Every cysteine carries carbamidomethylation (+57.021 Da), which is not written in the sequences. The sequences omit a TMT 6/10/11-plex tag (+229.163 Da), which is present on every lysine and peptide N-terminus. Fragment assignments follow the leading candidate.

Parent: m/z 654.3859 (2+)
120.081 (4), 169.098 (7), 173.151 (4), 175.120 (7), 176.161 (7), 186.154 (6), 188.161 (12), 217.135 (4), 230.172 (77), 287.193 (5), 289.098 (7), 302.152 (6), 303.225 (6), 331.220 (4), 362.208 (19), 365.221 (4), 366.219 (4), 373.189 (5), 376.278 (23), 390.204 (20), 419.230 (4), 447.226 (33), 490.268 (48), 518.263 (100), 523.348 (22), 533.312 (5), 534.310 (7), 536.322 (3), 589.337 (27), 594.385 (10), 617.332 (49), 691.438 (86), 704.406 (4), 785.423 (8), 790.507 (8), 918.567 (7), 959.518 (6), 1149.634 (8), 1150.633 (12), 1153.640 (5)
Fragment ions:
120.081,imm F
169.098,internal-PA
230.172,tag ion
362.208,a1
376.278,y1
390.204,b1
419.230,a2
447.226,b2
490.268,a3
518.263,b3
523.348,y2
589.337,a4
594.385,y3
617.332,b4
691.438,y4
785.423,b6
790.507,y5
918.567,y7
Top candidate: CGAVPAFK
Posterior probability: 0.99
Could also be: none
Modifications: only the fixed ones | Monoisotopic mass: 1306.7473 Da | Precursor error: +7.6 ppm | Source protein: Methionine aminopeptidase (map, B8G1Y8)

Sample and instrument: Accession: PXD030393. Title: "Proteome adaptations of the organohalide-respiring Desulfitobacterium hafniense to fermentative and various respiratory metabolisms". This one is from Desulfitobacterium hafniense DCB-2. Recorded for this sample: strain: DCB-2; material: cells; extract: OFF-Gel peptide fraction; fraction: 12. Digestion was done with trypsin. Instrument = Orbitrap Fusion Lumos; fragmentation = HCD.